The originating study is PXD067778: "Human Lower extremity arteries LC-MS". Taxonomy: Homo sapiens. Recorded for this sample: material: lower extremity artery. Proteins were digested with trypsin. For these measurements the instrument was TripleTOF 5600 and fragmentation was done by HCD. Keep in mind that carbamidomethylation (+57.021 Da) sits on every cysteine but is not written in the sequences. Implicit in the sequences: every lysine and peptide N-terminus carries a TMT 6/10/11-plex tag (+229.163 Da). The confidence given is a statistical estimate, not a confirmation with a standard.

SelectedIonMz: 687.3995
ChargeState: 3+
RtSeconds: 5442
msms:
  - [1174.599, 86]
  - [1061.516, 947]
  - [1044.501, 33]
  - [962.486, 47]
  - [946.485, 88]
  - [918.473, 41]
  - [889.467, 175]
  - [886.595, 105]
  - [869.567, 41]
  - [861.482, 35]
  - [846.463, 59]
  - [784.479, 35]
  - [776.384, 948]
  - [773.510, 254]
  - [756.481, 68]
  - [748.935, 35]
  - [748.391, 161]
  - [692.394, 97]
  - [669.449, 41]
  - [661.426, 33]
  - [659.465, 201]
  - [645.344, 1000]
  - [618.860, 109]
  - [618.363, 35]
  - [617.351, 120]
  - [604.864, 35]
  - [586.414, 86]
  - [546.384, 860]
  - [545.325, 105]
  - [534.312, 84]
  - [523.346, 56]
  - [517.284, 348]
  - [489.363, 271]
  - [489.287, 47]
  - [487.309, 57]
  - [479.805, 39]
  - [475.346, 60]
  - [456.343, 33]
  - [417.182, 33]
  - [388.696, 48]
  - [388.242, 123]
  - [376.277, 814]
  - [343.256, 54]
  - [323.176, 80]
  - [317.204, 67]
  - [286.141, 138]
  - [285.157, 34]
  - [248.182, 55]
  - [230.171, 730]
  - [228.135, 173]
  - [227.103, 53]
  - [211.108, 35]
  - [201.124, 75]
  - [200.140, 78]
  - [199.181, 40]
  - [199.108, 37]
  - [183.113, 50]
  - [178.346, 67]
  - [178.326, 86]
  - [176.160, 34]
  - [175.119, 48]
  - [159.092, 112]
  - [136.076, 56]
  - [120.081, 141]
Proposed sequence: SAEQMIGDIINLGLK (high, 99%)
PTMs: only the fixed ones | Elemental formula: C85[13C]8H160N20[15N]2O27S | Precursor error: +0.7 ppm | Share of listed intensity explained: 78% | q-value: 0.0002 | Protein match: Synemin (SYNM, O15061) | Location: 721-735 | Observed mass: 2059.177 Da
Interpreted peaks:
ion	m/z
b4	645.344
b5	776.384
b8	1061.516
y3	546.384
y1	376.277
tag ion	230.171
b3	517.284
y2	489.363
y5	773.510
y4	659.465
b6	889.467
internal IN	228.135
a5	748.391
internal IGD	286.141
b2	388.242
a4	617.351
y6	886.595
b7	946.485
b9	1174.599
internal IN-CO	200.140
y5-NH3	756.481
b1	317.204
a3	489.287
y6-NH3	869.567
internal NLG	285.157
internal MIGD	417.182
b8-NH3	1044.501